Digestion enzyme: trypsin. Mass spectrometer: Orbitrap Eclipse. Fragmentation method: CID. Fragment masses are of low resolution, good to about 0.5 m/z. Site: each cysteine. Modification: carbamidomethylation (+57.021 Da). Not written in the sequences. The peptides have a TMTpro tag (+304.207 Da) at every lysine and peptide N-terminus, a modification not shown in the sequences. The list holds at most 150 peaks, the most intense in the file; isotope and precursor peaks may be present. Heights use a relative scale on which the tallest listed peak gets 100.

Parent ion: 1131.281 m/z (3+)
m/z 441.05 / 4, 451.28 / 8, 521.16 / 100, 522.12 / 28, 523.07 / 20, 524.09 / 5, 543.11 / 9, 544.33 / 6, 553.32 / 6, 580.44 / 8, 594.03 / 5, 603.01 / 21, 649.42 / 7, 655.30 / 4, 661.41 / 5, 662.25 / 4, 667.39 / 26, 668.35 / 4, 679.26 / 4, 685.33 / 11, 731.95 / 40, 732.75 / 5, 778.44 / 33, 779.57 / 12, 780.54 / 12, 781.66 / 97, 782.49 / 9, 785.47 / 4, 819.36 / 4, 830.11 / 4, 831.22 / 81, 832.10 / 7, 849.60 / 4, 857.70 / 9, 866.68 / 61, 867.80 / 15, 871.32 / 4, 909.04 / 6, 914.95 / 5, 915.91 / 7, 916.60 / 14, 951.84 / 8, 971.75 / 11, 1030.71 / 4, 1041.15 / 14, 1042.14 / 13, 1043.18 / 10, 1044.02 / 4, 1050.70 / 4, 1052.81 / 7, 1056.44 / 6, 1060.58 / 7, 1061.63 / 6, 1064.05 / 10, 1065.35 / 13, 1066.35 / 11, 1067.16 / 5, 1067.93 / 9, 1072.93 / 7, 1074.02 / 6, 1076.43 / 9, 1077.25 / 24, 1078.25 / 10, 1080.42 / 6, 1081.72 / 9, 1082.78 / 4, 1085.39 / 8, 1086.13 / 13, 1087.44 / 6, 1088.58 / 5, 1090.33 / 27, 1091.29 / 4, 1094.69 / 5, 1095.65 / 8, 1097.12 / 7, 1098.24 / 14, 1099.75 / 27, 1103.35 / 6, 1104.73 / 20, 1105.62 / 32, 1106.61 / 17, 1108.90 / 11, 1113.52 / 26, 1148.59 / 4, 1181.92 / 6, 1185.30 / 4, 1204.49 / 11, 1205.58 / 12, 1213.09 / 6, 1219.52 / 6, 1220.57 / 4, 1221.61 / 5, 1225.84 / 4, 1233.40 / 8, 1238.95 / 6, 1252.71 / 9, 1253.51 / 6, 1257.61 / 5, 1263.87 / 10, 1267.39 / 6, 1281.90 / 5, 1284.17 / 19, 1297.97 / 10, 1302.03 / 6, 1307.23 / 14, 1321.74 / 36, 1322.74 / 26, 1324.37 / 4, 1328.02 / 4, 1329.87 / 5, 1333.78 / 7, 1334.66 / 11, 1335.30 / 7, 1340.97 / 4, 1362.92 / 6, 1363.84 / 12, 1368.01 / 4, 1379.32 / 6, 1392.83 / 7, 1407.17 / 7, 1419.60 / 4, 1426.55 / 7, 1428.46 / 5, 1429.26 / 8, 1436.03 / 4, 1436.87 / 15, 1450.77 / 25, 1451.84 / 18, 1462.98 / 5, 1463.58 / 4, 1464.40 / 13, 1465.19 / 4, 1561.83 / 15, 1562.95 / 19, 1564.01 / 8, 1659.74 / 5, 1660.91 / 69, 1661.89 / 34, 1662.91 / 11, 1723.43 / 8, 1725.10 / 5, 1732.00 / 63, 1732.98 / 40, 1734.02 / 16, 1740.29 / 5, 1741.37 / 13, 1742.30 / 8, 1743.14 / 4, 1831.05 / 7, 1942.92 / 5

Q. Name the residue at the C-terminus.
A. It is lysine (K).

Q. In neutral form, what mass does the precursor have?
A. Computed: 3390.821 Da. Method: (m/z − 1.00728) × 3.

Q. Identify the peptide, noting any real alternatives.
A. {"AATTEPTEVEEVVPALEPTETLLSEK": "99%"}

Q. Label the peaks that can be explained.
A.
* 451.28 = y1
* 580.44 = y2
* 667.39 = y3
* 780.54 = y4
* 1321.74 = y9
* 661.41 = y9^2
* 1450.77 = y10
* 1732.00 = y13
* 866.68 = y13^2
* 1831.05 = y14
* 1094.69 = y17^2
* 778.44 = b5
* 1105.62 = b8
* 603.01 = b9^2
* 1333.78 = b10
* 731.95 = b11^2
* 1561.83 = b12
* 1660.91 = b13
* 831.22 = b13^2
* 914.95 = b15^2
* 971.75 = b16^2
* 857.70 = y13-18^2
* 1464.40 = y24-18^2
* 668.35 = y3 isotope
* 779.57 = b5 isotope
* 1322.74 = y9 isotope
* 1451.84 = y10 isotope
* 1661.89 = b13 isotope
* 1732.98 = y13 isotope

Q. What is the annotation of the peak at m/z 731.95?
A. For m/z 731.95, the assignment is b11^2: the first 11 residues (AATTEPTEVEE), charge 2+.